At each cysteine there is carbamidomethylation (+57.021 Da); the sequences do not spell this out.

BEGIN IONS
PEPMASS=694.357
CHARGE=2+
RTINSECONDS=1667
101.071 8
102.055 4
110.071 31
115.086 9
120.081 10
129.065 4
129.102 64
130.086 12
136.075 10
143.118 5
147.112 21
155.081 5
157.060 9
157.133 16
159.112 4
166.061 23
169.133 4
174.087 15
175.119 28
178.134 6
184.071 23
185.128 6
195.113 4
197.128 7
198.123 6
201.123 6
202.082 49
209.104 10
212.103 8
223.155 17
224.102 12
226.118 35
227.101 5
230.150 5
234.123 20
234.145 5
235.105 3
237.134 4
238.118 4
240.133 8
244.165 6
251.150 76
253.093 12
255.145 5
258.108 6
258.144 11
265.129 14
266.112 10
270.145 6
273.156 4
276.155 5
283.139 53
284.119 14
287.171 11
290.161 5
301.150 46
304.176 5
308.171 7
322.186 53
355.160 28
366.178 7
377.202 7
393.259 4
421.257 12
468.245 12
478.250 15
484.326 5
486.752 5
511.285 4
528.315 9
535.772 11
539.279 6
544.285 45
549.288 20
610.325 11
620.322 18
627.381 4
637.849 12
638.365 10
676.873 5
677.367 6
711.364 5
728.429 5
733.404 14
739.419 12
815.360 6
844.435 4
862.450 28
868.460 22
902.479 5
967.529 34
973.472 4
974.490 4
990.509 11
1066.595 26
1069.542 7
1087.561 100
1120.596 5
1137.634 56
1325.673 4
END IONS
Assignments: {"1087.561": "y10", "129.102": "y1-H2O", "283.139": "b3-H2O", "202.082": "b2", "301.150": "b3", "544.285": "y10 2+", "355.160": "int PQE", "862.450": "y8", "184.071": "b2-H2O", "147.112": "y1", "549.288": "y5", "620.322": "y6", "478.250": "y4", "174.087": "a2", "733.404": "y7", "468.245": "int PQEL", "130.086": "y1-NH3", "258.144": "y2-H2O", "990.509": "y9", "535.772": "y10-NH3 2+", "101.071": "imm(Q)", "377.202": "y3", "1069.542": "y10-H2O", "539.279": "int PQELA", "276.155": "y2", "486.752": "y9-H2O 2+", "844.435": "y8-H2O", "273.156": "a3", "102.055": "imm(E)"}
Proposed sequence: NSVPQELAATTEK (almost certain)
Modifications: none; Share of listed intensity explained: 44%; Backbone bonds with an ion: 11 of 12; Precursor neutral mass: 1386.699 Da

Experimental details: Species sampled: Homo sapiens. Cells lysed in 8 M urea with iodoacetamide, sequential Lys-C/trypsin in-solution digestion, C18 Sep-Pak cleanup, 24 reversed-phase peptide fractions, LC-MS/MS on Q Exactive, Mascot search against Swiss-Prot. Recorded for this sample: run type: fraction series; strain: MHCC97H; material: cells; health: hepatocellular carcinoma; method: Q Exactive, data-dependent LC-MS/MS. Precursors were fragmented using HCD.